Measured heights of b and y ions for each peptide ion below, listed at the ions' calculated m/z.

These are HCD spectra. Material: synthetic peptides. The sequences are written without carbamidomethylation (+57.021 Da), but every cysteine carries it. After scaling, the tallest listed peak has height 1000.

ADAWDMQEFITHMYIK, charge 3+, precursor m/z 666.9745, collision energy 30
"147.11","257" = y1
"187.07","636" = b2
"258.11","263" = b3
"260.20","184" = y2
"396.71","18" = y6++
"423.26","140" = y3
"444.19","86" = b4
"526.78","20" = y8++
"554.30","157" = y4
"559.21","22" = b5
"591.30","58" = y9++
"655.33","122" = y10++
"690.26","31" = b6
"691.36","207" = y5
"720.85","387" = y11++
"778.37","1000" = y12++
"792.41","524" = y6
"871.41","521" = y13++
"905.49","341" = y7
"906.93","269" = y14++
"964.44","126" = y15++
"1052.56","446" = y8
"1181.60","430" = y9
"1309.66","154" = y10
"1440.70","71" = y11
"1555.73","81" = y12

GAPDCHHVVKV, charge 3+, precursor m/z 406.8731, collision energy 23
"118.09","14" = y1
"129.07","142" = b2
"246.18","75" = y2
"291.19","49" = y5++
"345.25","32" = y3
"359.72","8" = y6++
"439.74","75" = y7++
"444.32","27" = y4
"497.25","168" = y8++
"545.78","1000" = y9++
"581.38","20" = y5
"718.44","9" = y6
"878.47","12" = y7
"993.49","9" = y8

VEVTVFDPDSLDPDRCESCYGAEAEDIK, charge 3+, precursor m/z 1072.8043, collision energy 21
"147.11","10" = y1
"229.12","366" = b2
"260.20","48" = y2
"328.19","183" = b3
"375.22","14" = y3
"429.23","236" = b4
"504.27","10" = y4
"528.30","265" = b5
"575.30","19" = y5
"675.37","77" = b6
"704.35","18" = y6
"775.38","6" = y7
"790.40","121" = b7
"832.40","24" = y8
"843.40","5" = b15++
"844.36","14" = y14++
"950.40","158" = y16++
"987.94","11" = b17++
"995.47","15" = y9
"1007.91","63" = y17++
"1064.45","36" = y18++
"1089.51","14" = b10
"1107.97","58" = y19++
"1111.47","8" = b19++
"1155.50","8" = y10
"1165.48","19" = y20++
"1193.00","11" = b20++
"1202.59","10" = b11
"1214.01","636" = y21++
"1242.53","16" = y11
"1257.03","9" = b22++
"1271.52","374" = y22++
"1317.62","30" = b12
"1345.06","1000" = y23++
"1371.57","7" = y12
"1394.59","207" = y24++
"1445.11","290" = y25++
"1479.11","12" = b26++
"1494.65","140" = y26++
"1559.17","5" = y27++
"1687.71","8" = y14

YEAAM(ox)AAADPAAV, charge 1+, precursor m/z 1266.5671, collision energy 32
"189.12","71" = y2
"260.16","38" = y3
"293.11","503" = b2
"357.21","819" = y4
"364.15","1000" = b3
"435.19","716" = b4
"472.24","61" = y5
"582.22","477" = b5
"653.26","525" = b6
"724.30","422" = b7
"795.33","147" = b8
"910.36","156" = b9

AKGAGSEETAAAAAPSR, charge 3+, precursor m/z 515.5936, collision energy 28
"175.12","54" = y1
"180.11","75" = y3++
"200.14","65" = b2
"215.62","50" = y4++
"251.14","24" = y5++
"286.66","52" = y6++
"322.18","72" = y7++
"328.20","24" = b4
"357.70","26" = y8++
"359.20","543" = y3
"416.20","74" = b9++
"430.24","589" = y4
"451.71","203" = b10++
"487.23","258" = b11++
"501.28","1000" = y5
"522.75","149" = b12++
"558.27","75" = b13++
"572.32","686" = y6
"580.78","44" = y12++
"601.29","73" = b7
"642.31","80" = b15++
"643.35","511" = y7
"644.81","75" = y14++
"685.83","275" = b16++
"714.39","124" = y8
"730.34","98" = b8
"831.38","126" = b9
"902.42","229" = b10
"973.46","180" = b11
"1044.50","46" = b12
"1115.53","34" = b13

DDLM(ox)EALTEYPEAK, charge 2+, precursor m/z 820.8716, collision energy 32
"147.11","77" = y1
"218.15","254" = y2
"231.06","99" = b2
"344.15","308" = b3
"347.19","37" = y3
"444.25","1000" = y4
"491.18","161" = b4
"607.31","313" = y5
"620.22","86" = b5
"649.30","19" = y11++
"691.26","119" = b6
"736.35","128" = y6
"804.34","39" = b7
"837.40","421" = y7
"905.39","18" = b8
"950.48","326" = y8
"1021.52","274" = y9
"1150.56","202" = y10
"1297.60","55" = y11

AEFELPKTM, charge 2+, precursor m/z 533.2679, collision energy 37
"150.06","89" = y1
"201.09","603" = b2
"238.63","10" = y4++
"251.11","114" = y2
"295.17","4" = y5++
"348.16","113" = b3
"379.20","188" = y3
"433.23","6" = y7++
"476.25","1000" = y4
"477.20","33" = b4
"589.34","284" = y5
"718.38","73" = y6
"865.45","68" = y7
"916.48","5" = b8
"994.49","4" = y8

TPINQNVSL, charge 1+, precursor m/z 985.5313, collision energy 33
"199.11","520" = b2
"219.13","106" = y2
"312.19","558" = b3
"426.23","1000" = b4
"554.29","940" = b5
"668.34","985" = b6
"767.40","530" = b7
"854.44","63" = b8
"884.48","71" = y8

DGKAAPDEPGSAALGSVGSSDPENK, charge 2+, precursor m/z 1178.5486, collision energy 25
"261.16","96" = y2
"301.15","39" = b3
"372.19","126" = b4
"443.22","664" = b5
"487.25","1000" = y4
"540.28","21" = b6
"602.28","48" = y5
"655.30","281" = b7
"689.31","32" = y6
"776.34","33" = y7
"784.35","345" = b8
"833.36","210" = y8
"932.43","39" = y9
"938.42","15" = b10
"957.44","194" = y20++
"992.96","156" = y21++
"1019.46","44" = y10
"1025.45","33" = b11
"1028.48","80" = y22++
"1048.47","19" = b23++
"1076.49","137" = y11
"1092.52","49" = y23++
"1096.49","70" = b12
"1105.50","61" = b24++
"1121.04","626" = y24++
"1167.53","66" = b13
"1189.57","59" = y12
"1260.61","53" = y13
"1280.61","64" = b14
"1331.64","17" = y14
"1424.67","22" = b16
"1572.75","47" = y17

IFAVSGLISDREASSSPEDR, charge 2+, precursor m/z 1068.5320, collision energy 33
"175.12","1000" = y1
"261.16","293" = b2
"290.15","397" = y2
"332.20","436" = b3
"516.24","159" = y4
"567.26","581" = y10++
"575.32","39" = b6
"603.27","136" = y5
"688.40","121" = b7
"777.34","46" = y7
"809.89","116" = y15++
"848.37","144" = y8
"938.46","56" = y18++
"977.42","64" = y9
"1003.55","48" = b10
"1133.52","141" = y10

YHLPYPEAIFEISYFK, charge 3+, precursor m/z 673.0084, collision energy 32
"147.11","145" = y1
"256.14","6" = b4++
"294.18","337" = y2
"301.13","392" = b2
"337.67","5" = b5++
"386.19","121" = b6++
"414.21","687" = b3
"450.72","229" = b7++
"457.24","245" = y3
"467.24","68" = y7++
"486.23","312" = b8++
"511.27","57" = b4
"542.78","56" = b9++
"544.28","502" = y4
"616.31","13" = b10++
"657.36","528" = y5
"672.35","98" = y11++
"674.33","664" = b5
"680.83","7" = b11++
"737.37","20" = b12++
"771.38","12" = b6
"786.40","517" = y6
"900.43","271" = b7
"933.47","1000" = y7
"971.46","628" = b8
"1046.56","188" = y8
"1084.55","205" = b9
"1117.59","140" = y9
"1231.61","17" = b10
"1246.64","46" = y10
"1343.69","17" = y11
"1360.66","30" = b11

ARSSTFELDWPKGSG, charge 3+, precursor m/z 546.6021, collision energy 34
"163.07","25" = y2
"228.15","13" = b2
"316.16","17" = y6++
"348.19","144" = y4
"402.21","23" = b4
"445.24","1000" = y5
"446.73","18" = b8++
"503.26","287" = b5
"597.28","26" = b10++
"631.32","268" = y6
"650.33","380" = b6
"746.35","187" = y7
"779.37","755" = b7
"859.43","58" = y8
"892.45","51" = b8
"1007.48","338" = b9

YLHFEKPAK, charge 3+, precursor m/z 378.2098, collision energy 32
"147.11","417" = y1
"158.10","140" = y3++
"218.15","328" = y2
"277.15","34" = b2
"315.20","1000" = y3
"360.21","33" = y6++
"414.21","226" = b3
"428.74","640" = y7++
"443.30","173" = y4
"485.28","93" = y8++
"561.28","35" = b4
"572.34","136" = y5
"690.32","44" = b5
"719.41","498" = y6
"856.47","24" = y7